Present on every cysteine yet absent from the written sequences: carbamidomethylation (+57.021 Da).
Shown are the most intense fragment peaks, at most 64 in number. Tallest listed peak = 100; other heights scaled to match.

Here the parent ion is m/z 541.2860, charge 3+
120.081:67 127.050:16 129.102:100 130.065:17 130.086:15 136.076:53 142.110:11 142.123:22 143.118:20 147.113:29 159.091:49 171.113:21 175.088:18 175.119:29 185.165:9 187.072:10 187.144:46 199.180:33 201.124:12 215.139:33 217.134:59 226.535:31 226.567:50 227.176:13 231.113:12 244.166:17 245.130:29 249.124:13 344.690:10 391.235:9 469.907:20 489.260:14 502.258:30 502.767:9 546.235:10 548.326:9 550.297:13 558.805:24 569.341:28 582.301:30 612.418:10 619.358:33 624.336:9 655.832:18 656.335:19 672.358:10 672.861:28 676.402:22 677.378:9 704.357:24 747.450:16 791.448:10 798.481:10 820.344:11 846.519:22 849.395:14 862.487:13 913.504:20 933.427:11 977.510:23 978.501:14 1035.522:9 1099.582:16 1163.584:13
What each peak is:
y1: 175.119
y4: 548.326
y6: 791.448
y7: 862.487
y8: 977.510
y8++: 489.260
y9: 1163.584
y9++: 582.301
y10++: 655.832
y11++: 704.357
y11+++: 469.907
b2: 215.139
y5-CH4SO: 612.418
y7-CH4SO: 798.481
y9-CH4SO++: 550.297
y11-CH4SO++: 672.358
a2: 187.144
internal PFWD: 546.235
immonium F: 120.081
immonium W: 159.091
y10++ isotope: 656.335
Best match: ITPFWDADKLM[Oxidation]LR 0.99
PTMs: oxidation on M11
Bonds covered: 8 of 12
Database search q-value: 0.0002
Taxon: Fervidobacterium pennivorans
Order taken from the database: I1-T2, D8-K9, L10-L12

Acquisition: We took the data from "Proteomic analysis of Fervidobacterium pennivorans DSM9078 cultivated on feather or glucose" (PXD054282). Sample organism: Fervidobacterium pennivorans DSM 9078. Recorded for this sample: strain: DSM 9078; genome: CP003260. The proteins underwent trypsin digestion. What were the spectra measured on? Orbitrap Exploris 480.